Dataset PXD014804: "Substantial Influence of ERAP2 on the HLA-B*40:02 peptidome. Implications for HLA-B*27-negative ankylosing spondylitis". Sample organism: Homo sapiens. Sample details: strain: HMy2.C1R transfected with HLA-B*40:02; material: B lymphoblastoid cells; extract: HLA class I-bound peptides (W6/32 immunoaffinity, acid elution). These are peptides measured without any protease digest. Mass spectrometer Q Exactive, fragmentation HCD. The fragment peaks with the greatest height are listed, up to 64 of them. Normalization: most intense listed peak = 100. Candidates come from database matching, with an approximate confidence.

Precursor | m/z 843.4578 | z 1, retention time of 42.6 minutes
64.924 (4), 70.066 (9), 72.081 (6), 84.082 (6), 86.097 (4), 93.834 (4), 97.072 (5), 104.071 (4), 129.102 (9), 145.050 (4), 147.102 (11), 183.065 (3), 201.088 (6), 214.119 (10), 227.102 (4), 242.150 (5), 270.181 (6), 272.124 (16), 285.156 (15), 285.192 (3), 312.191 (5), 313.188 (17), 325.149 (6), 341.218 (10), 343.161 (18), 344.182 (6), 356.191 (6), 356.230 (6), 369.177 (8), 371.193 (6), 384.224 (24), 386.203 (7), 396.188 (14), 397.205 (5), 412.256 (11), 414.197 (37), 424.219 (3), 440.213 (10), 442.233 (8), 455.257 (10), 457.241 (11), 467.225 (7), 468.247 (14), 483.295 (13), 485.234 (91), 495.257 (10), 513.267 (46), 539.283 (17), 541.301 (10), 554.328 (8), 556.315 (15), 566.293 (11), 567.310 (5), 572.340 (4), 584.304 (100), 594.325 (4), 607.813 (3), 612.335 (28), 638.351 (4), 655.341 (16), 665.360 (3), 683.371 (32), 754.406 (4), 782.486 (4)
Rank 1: AEAAAAVVAA (toss-up) / EAAAAVVAAA (long shot)
Fragment ions (first sequence):
572.340	y7
201.088	b2 +AE
272.124	b3 +A
343.161	b4 +A
414.197	b5 +A
485.234	b6 +A
584.304	b7 +V
683.371	b8 +V
754.406	b9 +A
242.150	y3-H2O
341.218	y4-H2O
396.188	b5-H2O
467.225	b6-H2O
566.293	b7-H2O
665.360	b8-H2O
386.203	a5
457.241	a6
214.119	internal-AAA
270.181	internal-AVV
285.156	internal-AAAA
313.188	internal-AAAV
72.081	immonium V